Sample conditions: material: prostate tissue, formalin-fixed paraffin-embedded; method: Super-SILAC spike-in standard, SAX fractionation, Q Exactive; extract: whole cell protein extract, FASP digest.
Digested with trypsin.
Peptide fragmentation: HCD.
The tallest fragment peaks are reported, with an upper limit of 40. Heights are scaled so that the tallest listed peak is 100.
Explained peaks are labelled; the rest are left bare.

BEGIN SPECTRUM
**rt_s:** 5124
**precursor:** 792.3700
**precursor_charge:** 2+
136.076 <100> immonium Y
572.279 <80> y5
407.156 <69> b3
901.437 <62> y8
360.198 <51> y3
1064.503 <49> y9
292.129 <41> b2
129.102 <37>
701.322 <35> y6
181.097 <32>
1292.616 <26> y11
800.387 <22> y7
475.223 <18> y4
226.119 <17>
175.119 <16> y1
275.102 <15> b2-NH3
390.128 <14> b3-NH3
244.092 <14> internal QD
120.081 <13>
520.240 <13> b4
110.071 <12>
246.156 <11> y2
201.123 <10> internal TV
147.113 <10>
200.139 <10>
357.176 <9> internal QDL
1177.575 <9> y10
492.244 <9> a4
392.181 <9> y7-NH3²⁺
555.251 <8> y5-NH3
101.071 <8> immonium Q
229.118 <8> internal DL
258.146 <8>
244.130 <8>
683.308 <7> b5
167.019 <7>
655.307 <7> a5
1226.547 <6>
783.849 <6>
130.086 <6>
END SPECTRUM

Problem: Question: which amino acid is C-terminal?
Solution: R = arginine.

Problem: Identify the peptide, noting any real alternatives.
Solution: YQDLYTVEPN[Deamidated]NAR
Conf.: 95%